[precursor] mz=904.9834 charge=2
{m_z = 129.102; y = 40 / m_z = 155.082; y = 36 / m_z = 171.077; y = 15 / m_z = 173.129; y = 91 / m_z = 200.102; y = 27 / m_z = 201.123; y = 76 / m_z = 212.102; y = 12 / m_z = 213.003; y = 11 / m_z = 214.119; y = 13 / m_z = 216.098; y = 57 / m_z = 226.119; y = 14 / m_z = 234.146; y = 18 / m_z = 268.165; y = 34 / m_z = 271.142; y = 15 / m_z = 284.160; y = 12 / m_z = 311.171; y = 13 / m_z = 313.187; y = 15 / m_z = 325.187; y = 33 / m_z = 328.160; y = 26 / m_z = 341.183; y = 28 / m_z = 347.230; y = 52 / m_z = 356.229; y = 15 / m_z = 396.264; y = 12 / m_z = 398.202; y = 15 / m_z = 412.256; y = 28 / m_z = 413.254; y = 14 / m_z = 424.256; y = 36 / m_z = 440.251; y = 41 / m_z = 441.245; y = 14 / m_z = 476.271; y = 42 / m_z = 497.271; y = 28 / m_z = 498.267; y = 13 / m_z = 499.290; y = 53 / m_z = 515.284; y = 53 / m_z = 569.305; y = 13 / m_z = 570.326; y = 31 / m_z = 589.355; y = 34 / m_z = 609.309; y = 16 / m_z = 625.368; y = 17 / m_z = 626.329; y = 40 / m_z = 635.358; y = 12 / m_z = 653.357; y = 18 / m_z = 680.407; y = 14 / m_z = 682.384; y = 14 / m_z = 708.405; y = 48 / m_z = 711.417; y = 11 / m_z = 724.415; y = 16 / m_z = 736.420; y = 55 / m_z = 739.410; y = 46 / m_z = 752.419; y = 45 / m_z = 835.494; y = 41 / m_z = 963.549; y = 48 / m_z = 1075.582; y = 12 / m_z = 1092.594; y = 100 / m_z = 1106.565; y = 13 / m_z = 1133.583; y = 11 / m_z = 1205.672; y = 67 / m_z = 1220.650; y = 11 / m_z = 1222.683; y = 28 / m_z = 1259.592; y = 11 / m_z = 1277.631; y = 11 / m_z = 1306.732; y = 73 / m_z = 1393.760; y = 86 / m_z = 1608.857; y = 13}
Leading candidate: SLSQSTLEQVFLELSK
Estimated confidence: 99%
Modified residues: none
Share of listed intensity explained: 47%
Bond coverage: 12 of 15
Peak assignments:
234.146: y2+
347.230: y3+
476.271: y4+
589.355: y5+
736.420: y6+
835.494: y7+
963.549: y8+
1092.594: y9+
1205.672: y10+
1306.732: y11+
1393.760: y12+
1608.857: y14+
201.123: b2+
129.102: y1-H2O+
1075.582: y9-NH3+
398.202: b4-H2O+
173.129: a2+
216.098: internal-SQ

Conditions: The sample analysed here came from Homo sapiens. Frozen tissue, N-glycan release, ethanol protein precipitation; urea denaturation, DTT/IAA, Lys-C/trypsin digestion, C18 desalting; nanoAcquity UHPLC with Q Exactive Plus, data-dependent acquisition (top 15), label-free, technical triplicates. Sample details: material: lung tissue; clinical group: adjacent non-malignant lung tissue; method: nanoLC-MS/MS, Q Exactive Plus, data-dependent, label-free. Tandem mass spectra were obtained by HCD.